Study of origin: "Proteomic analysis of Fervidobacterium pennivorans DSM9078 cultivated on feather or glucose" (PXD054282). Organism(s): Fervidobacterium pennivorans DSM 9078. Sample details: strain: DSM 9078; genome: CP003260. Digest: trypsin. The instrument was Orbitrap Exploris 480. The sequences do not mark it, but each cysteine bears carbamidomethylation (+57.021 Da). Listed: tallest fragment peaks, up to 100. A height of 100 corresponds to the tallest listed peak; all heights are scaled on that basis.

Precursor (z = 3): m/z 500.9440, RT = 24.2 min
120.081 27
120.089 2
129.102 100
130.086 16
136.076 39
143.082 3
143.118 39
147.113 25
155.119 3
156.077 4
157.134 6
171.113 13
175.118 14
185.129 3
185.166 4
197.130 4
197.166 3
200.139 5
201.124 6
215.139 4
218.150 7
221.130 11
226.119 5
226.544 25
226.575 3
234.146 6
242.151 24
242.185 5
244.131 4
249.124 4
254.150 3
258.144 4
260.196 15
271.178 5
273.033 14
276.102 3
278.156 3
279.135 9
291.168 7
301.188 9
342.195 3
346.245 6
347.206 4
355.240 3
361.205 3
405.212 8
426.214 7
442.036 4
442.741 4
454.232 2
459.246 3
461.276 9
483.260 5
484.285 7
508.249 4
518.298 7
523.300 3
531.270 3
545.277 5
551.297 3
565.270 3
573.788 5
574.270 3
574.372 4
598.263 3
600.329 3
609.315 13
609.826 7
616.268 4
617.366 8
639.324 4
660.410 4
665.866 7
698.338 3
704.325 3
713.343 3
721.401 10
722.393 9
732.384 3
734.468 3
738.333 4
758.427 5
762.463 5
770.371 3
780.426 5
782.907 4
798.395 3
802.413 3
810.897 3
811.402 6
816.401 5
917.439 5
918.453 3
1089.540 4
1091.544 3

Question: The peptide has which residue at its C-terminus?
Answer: Lysine (K)

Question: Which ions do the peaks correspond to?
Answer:
129.102: y1-H2O
130.086: y1-NH3
136.076: Imm-Y
143.118: a2
147.113: y1
171.113: b2
234.146: y2
291.168: y3
361.205: b7++
405.212: y4
442.741: b8++
459.246: y8++
483.260: b9-H2O++
508.249: y9-NH3++
518.298: y5
545.277: y10++
600.329: y6-NH3
609.315: y11++
617.366: y6
665.866: y12++
721.401: b7
780.426: y7
1089.540: y10

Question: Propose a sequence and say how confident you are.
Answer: AVLKGDHYVLNGSK
Chance of being right: 99%

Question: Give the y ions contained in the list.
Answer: y1, y2, y3, y4, y5, y6, y7, y8, y10, y11 and y12.

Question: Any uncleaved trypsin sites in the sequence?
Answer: The enzyme failed to cut after K4, giving a count of 1.

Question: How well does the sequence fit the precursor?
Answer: The calculated value is m/z 500.9438, and the resulting error is +0.4 ppm.